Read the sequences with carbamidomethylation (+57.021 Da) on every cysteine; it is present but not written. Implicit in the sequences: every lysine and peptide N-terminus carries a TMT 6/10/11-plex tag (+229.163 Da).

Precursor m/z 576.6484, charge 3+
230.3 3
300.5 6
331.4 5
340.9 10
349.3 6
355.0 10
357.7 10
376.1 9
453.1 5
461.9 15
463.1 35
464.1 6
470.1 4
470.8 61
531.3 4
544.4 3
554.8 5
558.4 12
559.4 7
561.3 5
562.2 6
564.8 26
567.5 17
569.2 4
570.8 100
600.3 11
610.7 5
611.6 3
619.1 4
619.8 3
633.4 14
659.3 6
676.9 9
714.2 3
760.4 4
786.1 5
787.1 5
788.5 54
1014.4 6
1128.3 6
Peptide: TVTQEPENHSK
Est. probability: 99%
Close rivals: none
PTMs: only the fixed ones
Molecular formula: C68[13C]8H124N18[15N]2O25
Calculated mass: 1726.9256 Da
Error: -1.3 ppm
Explained intensity: 74%
Bond coverage: 7 of 10
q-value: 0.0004
Protein: ATP-binding cassette sub-family D member 2 (Abcd2, Q61285)
Neutral mass: 1726.923 Da
Residues the ladder does not order: T1-T3, P6-E7
Fragment matches:
m/z 300.5: y3++
m/z 357.7: y4++
m/z 376.1: y1+
m/z 461.9: y6-H2O++
m/z 463.1: y2+
m/z 464.1: y2+ isotope
m/z 470.8: y6++
m/z 531.3: b3+
m/z 564.8: b8++
m/z 570.8: p-H2O+++
m/z 600.3: y3+
m/z 633.4: b9++
m/z 659.3: b4+
m/z 676.9: b10++
m/z 714.2: y4+
m/z 788.5: b5+
m/z 1014.4: b7+
m/z 1128.3: b8+

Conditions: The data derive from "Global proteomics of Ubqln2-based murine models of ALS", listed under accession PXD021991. The study's record names Homo sapiens and Mus musculus. Conditions of this sample: material: hippocampus; tmt channels: Ubqln2 knockout and wild type littermates mixed; method: TMT10-plex SPS-MS3, Orbitrap Fusion; fraction: 10. Proteins were proteolysed with trypsin. The data were collected using CID fragmentation. Fragment masses are of low resolution, good to about 0.5 m/z.